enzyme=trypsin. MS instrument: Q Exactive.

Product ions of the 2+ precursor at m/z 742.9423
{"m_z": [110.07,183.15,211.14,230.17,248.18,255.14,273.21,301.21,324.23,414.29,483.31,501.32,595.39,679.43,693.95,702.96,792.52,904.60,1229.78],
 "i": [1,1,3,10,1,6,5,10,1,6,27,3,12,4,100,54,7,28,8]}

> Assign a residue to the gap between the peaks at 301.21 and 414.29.
It works out to 113.08, which fits leucine or isoleucine (L/I) (residue mass 113.08).

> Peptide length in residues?
The peptide has 11 residues.

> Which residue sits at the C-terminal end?
Arginine, i.e. R.

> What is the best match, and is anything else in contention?
[+229.1629]-ALS[+79.9663]PVIPLIPR
Conf.: 99%
Other contenders: none

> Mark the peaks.
595.39 y5, 904.60 y8, 301.21 b1, 414.29 b2, 255.14 y2-NH3, 483.31 b3-H3PO4, 679.43 b5-H3PO4, 792.52 b6-H3PO4, 273.21 a1, 693.95 parent-H3PO4^2+, 183.15 internal-IP-CO, 211.14 internal-IP, 324.23 internal-IPL, 230.17 whole tag

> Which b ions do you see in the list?
b1 and b2.

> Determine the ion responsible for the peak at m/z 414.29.
Peak at m/z 414.29, assigned b2: the first 2 residues (AL), charge 1+.